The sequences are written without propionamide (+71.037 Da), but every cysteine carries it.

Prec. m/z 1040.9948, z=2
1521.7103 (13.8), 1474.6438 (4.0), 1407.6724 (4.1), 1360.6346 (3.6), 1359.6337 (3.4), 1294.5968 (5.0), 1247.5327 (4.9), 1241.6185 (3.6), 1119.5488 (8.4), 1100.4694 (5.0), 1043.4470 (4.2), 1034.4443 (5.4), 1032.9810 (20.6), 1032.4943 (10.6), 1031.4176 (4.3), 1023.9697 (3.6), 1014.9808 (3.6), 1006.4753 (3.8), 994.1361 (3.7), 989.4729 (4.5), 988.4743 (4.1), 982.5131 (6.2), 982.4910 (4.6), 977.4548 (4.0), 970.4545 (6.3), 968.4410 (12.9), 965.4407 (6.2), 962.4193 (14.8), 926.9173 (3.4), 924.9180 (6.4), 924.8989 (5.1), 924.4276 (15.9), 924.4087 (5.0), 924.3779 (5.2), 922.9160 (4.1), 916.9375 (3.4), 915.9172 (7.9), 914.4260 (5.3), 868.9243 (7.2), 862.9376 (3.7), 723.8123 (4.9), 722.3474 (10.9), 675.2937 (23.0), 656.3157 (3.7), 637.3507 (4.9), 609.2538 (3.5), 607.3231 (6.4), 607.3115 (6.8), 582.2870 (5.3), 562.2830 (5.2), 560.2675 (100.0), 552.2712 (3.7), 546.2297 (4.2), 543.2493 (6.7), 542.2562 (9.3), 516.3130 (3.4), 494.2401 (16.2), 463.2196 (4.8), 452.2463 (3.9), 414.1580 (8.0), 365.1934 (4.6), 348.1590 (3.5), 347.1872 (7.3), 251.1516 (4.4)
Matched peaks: 560.2675 = y5+, 675.2937 = y6+, 494.2401 = b4+, 924.4276 = b15++, 962.4193 = y8+, 1521.7103 = b12+, 722.3474 = b6+, 1032.4943 = precursor-NH3++, 542.2562 = y5-H2O+, 1119.5488 = b9+, 915.9172 = y15++, 347.1872 = b3-H2O+, 543.2493 = y5-NH3+, 607.3231 = b5+, 463.2196 = y4+, 365.1934 = b3+, 982.4910 = b8+, 251.1516 = b2+, 1474.6438 = y12+, 1360.6346 = y11+ 13C, 1359.6337 = y11+
Matches: {"HLNEIDLFHCIDPNDSK": "99%"}
PTMs: only the fixed ones
Formula: C90H137N25O30S
Precursor mass error: +3.2 ppm
Intensity explained: 55%
Bonds covered: 11 of 16
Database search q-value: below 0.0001
Source protein: Prostaglandin E synthase 3 (PTGES3, Q15185)
Taxon: Homo sapiens
Measured neutral mass: 2079.975 Da

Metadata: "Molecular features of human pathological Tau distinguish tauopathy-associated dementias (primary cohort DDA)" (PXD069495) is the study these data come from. The sample material stems from Homo sapiens. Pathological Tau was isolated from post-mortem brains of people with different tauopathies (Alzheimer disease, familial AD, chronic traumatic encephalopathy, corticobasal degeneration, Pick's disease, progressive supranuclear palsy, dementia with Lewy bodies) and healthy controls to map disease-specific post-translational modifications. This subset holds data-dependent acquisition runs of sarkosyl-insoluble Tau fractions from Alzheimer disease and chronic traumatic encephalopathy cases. Sample conditions: material: cerebral cortex; clinical group: chronic traumatic encephalopathy; extract: sarkosyl-insoluble fraction. Digestion protease: trypsin. Tandem mass spectra were obtained on timsTOF Pro.